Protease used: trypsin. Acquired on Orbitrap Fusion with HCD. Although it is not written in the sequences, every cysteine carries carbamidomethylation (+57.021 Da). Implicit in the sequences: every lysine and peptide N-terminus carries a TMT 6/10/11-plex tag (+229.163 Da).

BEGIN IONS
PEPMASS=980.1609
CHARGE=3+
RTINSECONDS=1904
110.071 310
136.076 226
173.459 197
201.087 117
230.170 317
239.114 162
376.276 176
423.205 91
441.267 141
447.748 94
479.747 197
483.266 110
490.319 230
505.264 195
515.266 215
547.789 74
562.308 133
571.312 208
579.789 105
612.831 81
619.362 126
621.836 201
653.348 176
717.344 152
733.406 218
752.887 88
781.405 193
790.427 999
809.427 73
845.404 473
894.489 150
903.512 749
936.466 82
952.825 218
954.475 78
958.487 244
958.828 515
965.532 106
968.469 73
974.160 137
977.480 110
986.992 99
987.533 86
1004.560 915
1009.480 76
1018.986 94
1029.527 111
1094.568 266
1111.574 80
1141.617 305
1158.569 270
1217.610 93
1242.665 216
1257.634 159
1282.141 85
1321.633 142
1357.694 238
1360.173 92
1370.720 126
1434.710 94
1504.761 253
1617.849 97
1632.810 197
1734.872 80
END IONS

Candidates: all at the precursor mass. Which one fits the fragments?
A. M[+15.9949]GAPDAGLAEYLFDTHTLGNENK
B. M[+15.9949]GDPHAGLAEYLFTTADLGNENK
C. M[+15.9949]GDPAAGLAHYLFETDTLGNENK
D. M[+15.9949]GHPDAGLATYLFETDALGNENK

Candidate A. How many b and y ions match? 26 for A, 6 for B, 12 for C and 6 for D.

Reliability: almost certain
Fragment annotation: 790.427 y5, 1004.560 y7, 903.512 y6, 958.828 parent-CH4SO^3+, 845.404 b7, 230.170 cleaved tag, 110.071 Imm-H, 1141.617 y8, 1158.569 b10, 1094.568 b10-CH4SO, 1504.761 y11, 958.487 b8, 1357.694 y10, 490.319 y2, 136.076 Imm-Y, 733.406 y4, 1242.665 y9, 571.312 y8^2+, 621.836 y9^2+, 1632.810 b14-CH4SO, 505.264 b3, 781.405 b7-CH4SO, 376.276 y1, 653.348 b5-CH4SO, 239.114 int TH, 1257.634 b11-CH4SO, 717.344 b5, 894.489 b8-CH4SO, 1321.633 b11, 441.267 b3-CH4SO, 974.160 parent-H2O^3+, 562.308 y8-H2O^2+, 619.362 y3, 1370.720 b12-CH4SO, 201.087 int AE, 1029.527 b9, 965.532 b9-CH4SO, 1617.849 y12, 1434.710 b12, 1217.610 y20^2+, 752.887 y11^2+, 987.533 y7-NH3, 612.831 y9-H2O^2+, 1111.574 y18^2+, 1009.480 b17-H2O^2+, 809.427 y12^2+